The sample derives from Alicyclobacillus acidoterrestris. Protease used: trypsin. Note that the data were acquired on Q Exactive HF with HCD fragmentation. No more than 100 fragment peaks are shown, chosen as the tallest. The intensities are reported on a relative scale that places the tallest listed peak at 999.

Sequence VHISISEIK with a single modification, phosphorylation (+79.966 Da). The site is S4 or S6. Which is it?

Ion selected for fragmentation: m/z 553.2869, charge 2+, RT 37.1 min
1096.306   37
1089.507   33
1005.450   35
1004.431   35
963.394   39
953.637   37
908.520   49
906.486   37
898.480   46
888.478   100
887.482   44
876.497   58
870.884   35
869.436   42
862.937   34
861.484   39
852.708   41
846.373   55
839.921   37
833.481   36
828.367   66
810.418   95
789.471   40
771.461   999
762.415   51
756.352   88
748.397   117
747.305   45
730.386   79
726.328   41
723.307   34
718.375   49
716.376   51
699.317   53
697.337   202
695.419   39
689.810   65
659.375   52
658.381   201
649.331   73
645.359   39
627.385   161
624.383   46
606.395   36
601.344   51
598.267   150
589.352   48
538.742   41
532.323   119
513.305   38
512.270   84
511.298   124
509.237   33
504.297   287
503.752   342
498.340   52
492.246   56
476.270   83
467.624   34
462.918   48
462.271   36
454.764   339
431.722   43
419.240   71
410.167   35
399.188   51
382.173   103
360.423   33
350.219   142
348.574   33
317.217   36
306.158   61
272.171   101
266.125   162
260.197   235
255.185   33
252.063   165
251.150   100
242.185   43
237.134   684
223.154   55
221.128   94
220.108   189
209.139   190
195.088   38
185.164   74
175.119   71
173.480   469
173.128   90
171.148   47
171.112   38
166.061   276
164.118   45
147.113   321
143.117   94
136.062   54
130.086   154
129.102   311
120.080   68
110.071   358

y(4) at 476.270 and y(5) at 589.352 can be matched with the modification on S4, but not with it on S6. site: S4 | peptide: VHIS[Phospho]ISEIK.

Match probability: 0.99
Fragment annotation: immonium H = 110.071, y(1)-H2O = 129.102, y(1)-NH3 = 130.086, y(1) = 147.113, a(2) = 209.139, int(HI-CO) = 223.154, b(2) = 237.134, y(2)-H2O = 242.185, int(HI) = 251.150, y(2) = 260.197, b(3) = 350.219, b(4)-H3PO4 = 419.240, y(8)-H3PO4++ = 454.764, y(4) = 476.270, y(8)++ = 503.752, precursor-H3PO4++ = 504.297, b(5)-H3PO4 = 532.323, y(5) = 589.352, y(6)-H3PO4 = 658.381, b(6)-H2O = 699.317, b(7)-H3PO4 = 748.397, y(6) = 756.352, y(7)-H3PO4 = 771.461, b(7)-H2O = 828.367, b(7) = 846.373, b(8)-H3PO4 = 861.484, y(7) = 869.436, y(8)-H3PO4 = 908.520